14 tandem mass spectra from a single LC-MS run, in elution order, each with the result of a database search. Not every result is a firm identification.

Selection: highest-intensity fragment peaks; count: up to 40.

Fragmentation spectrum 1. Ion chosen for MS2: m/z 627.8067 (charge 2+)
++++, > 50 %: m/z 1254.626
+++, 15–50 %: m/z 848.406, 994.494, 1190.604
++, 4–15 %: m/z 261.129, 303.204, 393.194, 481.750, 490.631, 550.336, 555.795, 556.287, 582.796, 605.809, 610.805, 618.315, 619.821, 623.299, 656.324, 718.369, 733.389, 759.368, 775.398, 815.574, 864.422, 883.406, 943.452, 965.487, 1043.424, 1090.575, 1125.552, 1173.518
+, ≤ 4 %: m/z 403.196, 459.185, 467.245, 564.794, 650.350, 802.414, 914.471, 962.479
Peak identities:
650.350 y5
994.494 y8 +QDT
261.129 b2 +M(+15.99)L
733.389 y6-18
848.406 y7-18
943.452 b8-18
Interpretation: M(+15.99)LQDTKDIM(+15.99)K
Confidence: 60%

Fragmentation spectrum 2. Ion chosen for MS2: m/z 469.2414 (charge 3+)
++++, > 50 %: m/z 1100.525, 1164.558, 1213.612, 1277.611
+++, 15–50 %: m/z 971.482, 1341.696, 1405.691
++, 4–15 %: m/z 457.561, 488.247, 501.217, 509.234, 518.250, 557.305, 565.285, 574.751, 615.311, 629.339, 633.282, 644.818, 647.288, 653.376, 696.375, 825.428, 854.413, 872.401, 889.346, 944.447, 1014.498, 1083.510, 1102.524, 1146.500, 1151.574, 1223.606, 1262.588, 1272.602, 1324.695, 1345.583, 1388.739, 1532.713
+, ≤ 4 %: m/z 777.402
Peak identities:
777.402 y6
518.250 y8^2+ +EE
1277.611 y10 +LE
647.288 y5-17
509.234 y8-18^2+
1146.500 y9-18
854.413 b7-17
1213.612 b10-18
501.217 internal LEEE
Interpretation: KLEEELEGM(+15.99)RR
Confidence: 90%
Molecular formula: C57H100N18O21S
Precursor error: -0.5 ppm
Share of listed intensity explained: 37%
Cleavages seen: 3 of 10
Species: Homo sapiens
Order not shown by the fragments: L2-E3, L6-R11

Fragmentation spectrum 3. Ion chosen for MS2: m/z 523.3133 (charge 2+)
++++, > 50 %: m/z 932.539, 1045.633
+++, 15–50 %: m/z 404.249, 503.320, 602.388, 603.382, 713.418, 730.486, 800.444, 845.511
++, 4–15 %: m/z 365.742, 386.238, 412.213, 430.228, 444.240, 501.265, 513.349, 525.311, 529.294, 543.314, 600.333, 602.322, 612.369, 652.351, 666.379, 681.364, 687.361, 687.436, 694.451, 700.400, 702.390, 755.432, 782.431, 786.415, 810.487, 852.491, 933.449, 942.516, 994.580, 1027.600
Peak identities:
404.249 y4
503.320 y5 +V
602.388 y6 +V
730.486 y7 +K
365.742 y7^2+
845.511 y8 +D
932.539 y9 +S
444.240 b4
543.314 b5 +V
713.418 b7 +VA
800.444 b8 +S
386.238 y4-18
525.311 b5-18
782.431 b8-18
430.228 internal SDKV
Interpretation: LSDKVVASVK
Confidence: 99%
Molecular formula: C46H84N12O15
Precursor error: -5.6 ppm
Share of listed intensity explained: 56%
Cleavages seen: 8 of 9
Species: Homo sapiens
Order not shown by the fragments: V9-K10

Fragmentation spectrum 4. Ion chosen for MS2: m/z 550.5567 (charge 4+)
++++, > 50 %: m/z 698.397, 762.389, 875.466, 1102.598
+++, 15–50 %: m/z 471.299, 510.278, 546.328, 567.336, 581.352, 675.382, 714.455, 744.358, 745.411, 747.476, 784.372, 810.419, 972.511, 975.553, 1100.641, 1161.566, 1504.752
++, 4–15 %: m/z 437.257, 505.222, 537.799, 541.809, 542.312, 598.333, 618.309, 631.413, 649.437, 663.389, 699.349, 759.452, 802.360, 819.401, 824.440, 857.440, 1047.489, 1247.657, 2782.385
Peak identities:
471.299 y4
762.389 y7 +SGM(+15.99)
875.466 y8 +L
698.397 y7-64
1504.752 y14-17
Interpretation: KVKPQPPLSDAYLSGM(+15.99)PAKR
Confidence: 60%

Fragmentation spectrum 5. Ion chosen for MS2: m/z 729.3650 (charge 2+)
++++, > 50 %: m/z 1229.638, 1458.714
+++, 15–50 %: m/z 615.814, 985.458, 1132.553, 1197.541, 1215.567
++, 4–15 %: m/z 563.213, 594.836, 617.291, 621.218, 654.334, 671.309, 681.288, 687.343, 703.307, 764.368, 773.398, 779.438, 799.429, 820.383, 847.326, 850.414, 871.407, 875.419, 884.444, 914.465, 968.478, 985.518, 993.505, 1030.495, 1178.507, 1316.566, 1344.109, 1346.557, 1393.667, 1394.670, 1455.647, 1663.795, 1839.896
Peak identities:
799.429 y8
914.465 y9 +D
1132.553 y11 +FA
1229.638 y12 +P
968.478 y10-17
985.458 b10-17
1197.541 b12-17
Interpretation: LDPFADGGKTPDPK
Confidence: 90%
Molecular formula: C65H100N16O22
Precursor error: -3.0 ppm
Share of listed intensity explained: 29%
Cleavages seen: 4 of 13
Species: Homo sapiens
Order not shown by the fragments: L1-D2, F4-A5, G7-K14

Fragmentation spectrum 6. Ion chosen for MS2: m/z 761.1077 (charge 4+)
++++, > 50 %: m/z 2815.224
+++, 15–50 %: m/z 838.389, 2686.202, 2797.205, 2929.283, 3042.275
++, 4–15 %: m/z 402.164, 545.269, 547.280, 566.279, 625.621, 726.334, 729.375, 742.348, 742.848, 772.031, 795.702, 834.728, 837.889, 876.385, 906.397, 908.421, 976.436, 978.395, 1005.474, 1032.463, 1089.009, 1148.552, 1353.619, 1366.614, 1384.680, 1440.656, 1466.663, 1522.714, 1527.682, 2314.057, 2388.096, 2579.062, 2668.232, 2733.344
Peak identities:
1353.619 y13
1440.656 y14 +S
1527.682 y15 +S
837.889 y16^2+ +F
1032.463 y20^2+
1089.009 y21^2+ +L
726.334 y21^3+
2314.057 y22 +H
772.031 y22^3+
795.702 y23^3+ +A
2686.202 y26 +GED
2815.224 y27 +E
1148.552 y22-18^2+
2668.232 y26-18
2797.205 y27-18
908.421 b18-17^2+
2388.096 b23-18
Interpretation: LLEGEDAHLSSSQFSSGSQSSRDVTSSSR
Confidence: 90%
Molecular formula: C122H197N39O52
Precursor error: +1.5 ppm
Share of listed intensity explained: 59%
Cleavages seen: 10 of 28
Species: Homo sapiens
Order not shown by the fragments: G4-D6, S10-Q13, G17-R29

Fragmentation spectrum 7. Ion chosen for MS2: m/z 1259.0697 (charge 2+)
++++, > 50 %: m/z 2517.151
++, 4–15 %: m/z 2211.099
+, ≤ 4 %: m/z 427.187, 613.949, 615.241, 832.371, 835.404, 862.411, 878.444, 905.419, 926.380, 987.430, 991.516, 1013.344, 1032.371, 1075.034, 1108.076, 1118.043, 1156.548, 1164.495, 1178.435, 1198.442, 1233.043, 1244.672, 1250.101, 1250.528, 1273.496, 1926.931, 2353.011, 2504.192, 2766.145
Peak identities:
878.444 y8
991.516 y9 +I
1244.672 y12 +GPV
1273.496 b11
1013.344 b9-18
2353.011 b22-18
2517.151 precursor
Interpretation: NEENEQDGDLEGPVIDESVLSTK
Confidence: 60%

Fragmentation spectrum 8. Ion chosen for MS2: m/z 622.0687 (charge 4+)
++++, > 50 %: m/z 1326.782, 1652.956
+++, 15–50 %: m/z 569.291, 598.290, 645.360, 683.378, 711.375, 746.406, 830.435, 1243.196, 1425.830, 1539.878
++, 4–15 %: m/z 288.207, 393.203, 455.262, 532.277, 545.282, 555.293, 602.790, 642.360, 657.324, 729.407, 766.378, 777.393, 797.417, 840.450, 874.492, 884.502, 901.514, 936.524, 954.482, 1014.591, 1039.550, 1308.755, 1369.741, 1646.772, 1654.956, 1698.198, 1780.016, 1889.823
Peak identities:
288.207 y2 +LR
532.277 y4 +ED
645.360 y5 +I
746.406 y6 +T
874.492 y7 +K
766.378 y12^2+
1646.772 y13 +D
598.290 b5
711.375 b6 +I
954.482 b8 +KD
602.790 b10^2+ +YS
683.378 a6
Interpretation: QRPSEIKDYSPYFKTIEDLR
Confidence: 90%
Molecular formula: C112H173N29O35
Precursor error: -7.7 ppm
Share of listed intensity explained: 28%
Cleavages seen: 10 of 19
Species: Homo sapiens
Order not shown by the fragments: Q1-E5, Y9-S10, P11-F13, E17-D18, L19-R20
Likely interfering peptide: VILNVPSKLEADKIIGR (3+), giving y9 1014.591, y13 1425.830, y14 1539.878, y15 1652.956

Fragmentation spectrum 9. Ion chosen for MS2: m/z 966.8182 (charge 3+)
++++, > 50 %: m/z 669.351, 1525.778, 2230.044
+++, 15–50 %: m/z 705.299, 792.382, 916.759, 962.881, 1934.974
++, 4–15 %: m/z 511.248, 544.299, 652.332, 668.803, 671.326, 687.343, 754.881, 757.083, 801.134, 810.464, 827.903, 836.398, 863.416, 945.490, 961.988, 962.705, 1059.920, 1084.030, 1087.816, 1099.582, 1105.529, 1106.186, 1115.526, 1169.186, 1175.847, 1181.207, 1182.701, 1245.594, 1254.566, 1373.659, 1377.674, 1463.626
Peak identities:
792.382 y8
863.416 y9 +A
1525.778 y15
827.903 y16^2+ +E
2230.044 y21
1115.526 y21^2+
669.351 b6
1373.659 b12
754.881 y15-17^2+
652.332 b6-17
Interpretation: IQENALPM(+15.99)M(+15.99)LAEPPQNLIAQSQSGTGK
Confidence: 60%

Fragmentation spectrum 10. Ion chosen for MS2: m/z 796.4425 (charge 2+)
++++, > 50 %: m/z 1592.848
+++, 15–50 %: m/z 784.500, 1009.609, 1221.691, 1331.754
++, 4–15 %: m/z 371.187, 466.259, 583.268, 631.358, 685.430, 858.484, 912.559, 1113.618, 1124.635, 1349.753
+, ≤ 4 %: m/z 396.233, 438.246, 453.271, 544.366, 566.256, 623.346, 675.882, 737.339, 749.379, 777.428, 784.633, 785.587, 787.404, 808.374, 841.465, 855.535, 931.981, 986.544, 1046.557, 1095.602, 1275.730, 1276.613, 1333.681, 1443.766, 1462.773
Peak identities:
685.430 y7
784.500 y8 +V
855.535 y9 +A
912.559 y10 +G
1009.609 y11 +P
1124.635 y12 +D
1221.691 y13 +P
1349.753 y14 +Q
371.187 b3 +LEQ
583.268 b5 +PD
737.339 b7 +PG
808.374 b8 +A
1331.754 y14-18
Interpretation: LEQPDPGAVAAAAILR
Confidence: 99%
Molecular formula: C70H118N20O22
Precursor error: -1.6 ppm
Share of listed intensity explained: 50%
Cleavages seen: 8 of 15
Species: Homo sapiens
Order not shown by the fragments: L1-E2, A10-R16

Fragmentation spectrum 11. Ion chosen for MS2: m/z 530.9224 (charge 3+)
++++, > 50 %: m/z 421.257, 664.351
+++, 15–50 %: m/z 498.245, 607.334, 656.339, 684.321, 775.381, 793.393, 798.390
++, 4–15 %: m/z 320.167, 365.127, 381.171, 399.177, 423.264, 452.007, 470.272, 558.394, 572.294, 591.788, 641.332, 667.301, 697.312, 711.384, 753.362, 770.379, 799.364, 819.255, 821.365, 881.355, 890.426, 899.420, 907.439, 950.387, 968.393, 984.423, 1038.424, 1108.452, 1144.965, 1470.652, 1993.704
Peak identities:
684.321 y6
798.390 y7 +N
793.393 b7
907.439 b8 +N
667.301 y6-17
775.381 b7-18
Interpretation: EAMGKLYNFSTSSR
Confidence: 60%

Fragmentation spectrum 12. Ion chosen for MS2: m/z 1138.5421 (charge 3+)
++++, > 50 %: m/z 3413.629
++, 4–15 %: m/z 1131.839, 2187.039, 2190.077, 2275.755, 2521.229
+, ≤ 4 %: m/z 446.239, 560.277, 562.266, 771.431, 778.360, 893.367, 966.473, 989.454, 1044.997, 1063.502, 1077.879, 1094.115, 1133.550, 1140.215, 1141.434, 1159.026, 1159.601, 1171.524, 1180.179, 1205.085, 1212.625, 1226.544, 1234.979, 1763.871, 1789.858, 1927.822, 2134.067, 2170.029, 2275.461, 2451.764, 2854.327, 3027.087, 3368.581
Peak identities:
446.239 y4
560.277 y5 +N
778.360 y7 +AM(+15.99)
893.367 y8 +D
1063.502 y10 +GI
1226.544 y11 +Y
1789.858 b16
1044.997 b19^2+ +NNA
2521.229 b23
2854.327 b26 +DAM(+15.99)
989.454 y9-17
2170.029 b20-18
Interpretation: LQEESDLELAKETFGVNNAVYGIDAM(+15.99)NPSSR
Confidence: 90%
Molecular formula: C145H229N39O54S
Precursor error: -1.4 ppm
Share of listed intensity explained: 14%
Cleavages seen: 8 of 30
Species: Homo sapiens
Order not shown by the fragments: L1-V16, N17-A19, G22-I23, A25-M26, P28-R31

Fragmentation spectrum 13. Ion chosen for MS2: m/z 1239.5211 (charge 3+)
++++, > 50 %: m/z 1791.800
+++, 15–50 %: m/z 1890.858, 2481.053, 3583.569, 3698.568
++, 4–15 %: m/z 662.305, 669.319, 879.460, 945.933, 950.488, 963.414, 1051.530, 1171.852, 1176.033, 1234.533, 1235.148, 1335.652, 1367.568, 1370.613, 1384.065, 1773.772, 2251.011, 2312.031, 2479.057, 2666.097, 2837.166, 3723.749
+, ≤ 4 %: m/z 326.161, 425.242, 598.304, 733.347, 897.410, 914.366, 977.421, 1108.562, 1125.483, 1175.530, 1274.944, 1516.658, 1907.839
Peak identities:
662.305 y6
733.347 y7 +A
977.421 y9 +DE
1367.568 y12 +ENF
1791.800 y16
1890.858 y17 +V
945.933 y17^2+
1125.483 y20^2+ +DDE
2666.097 y24
1384.065 y25^2+ +T
669.319 b7
879.460 b9 +PL
950.488 b10 +A
1051.530 b11 +T
1108.562 b12 +G
963.414 b19^2+
2251.011 b22 +PDL
1175.530 b23^2+ +V
2479.057 b24 +E
1370.613 b26^2+ +NF
1773.772 y16-18
326.161 b7-18^2+
1907.839 b19-18
425.242 internal VPDL
1176.033 b23^2+ isotope
Interpretation: (-17.03)-QSVDGKAPLATGEDDDDEVPDLVENFDEASKNEAN
Confidence: 90%
Molecular formula: C154H234N40O67
Precursor error: -19.3 ppm
Share of listed intensity explained: 65%
Cleavages seen: 14 of 34
Species: Homo sapiens
Order not shown by the fragments: Q1-A7, P8-L9, E13-D15, D16-E18, P20-L22, N25-F26, D27-E28, S30-N35

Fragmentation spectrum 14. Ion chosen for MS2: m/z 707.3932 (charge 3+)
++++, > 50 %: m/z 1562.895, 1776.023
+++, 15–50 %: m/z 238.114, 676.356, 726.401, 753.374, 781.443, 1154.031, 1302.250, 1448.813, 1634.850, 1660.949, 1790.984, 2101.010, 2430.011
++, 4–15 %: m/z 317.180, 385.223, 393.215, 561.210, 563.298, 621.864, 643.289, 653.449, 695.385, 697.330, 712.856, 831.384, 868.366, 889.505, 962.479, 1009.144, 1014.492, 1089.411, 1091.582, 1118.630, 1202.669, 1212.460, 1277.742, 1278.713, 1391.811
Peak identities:
753.374 y7
1278.713 y12
1391.811 y13 +I
1448.813 y14 +G
781.443 y15^2+ +L
1660.949 y16 +V
1776.023 y17 +D
1091.582 y10-17
Interpretation: GSSIDVLGIVANLKETGYGVK
Confidence: 90%
Molecular formula: C94H158N24O31
Precursor error: +2.5 ppm
Share of listed intensity explained: 33%
Cleavages seen: 7 of 20
Species: Homo sapiens
Order not shown by the fragments: G1-I4, V10-K14, E15-K21

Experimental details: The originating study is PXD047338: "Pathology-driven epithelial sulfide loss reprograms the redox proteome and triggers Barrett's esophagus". Organism(s): Homo sapiens. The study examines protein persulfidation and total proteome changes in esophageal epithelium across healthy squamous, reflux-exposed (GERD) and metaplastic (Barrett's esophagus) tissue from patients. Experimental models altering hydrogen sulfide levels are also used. Conditions of this sample: material: esophageal biopsy. Proteins were digested with trypsin. Acquisition instrument: timsTOF Pro 2.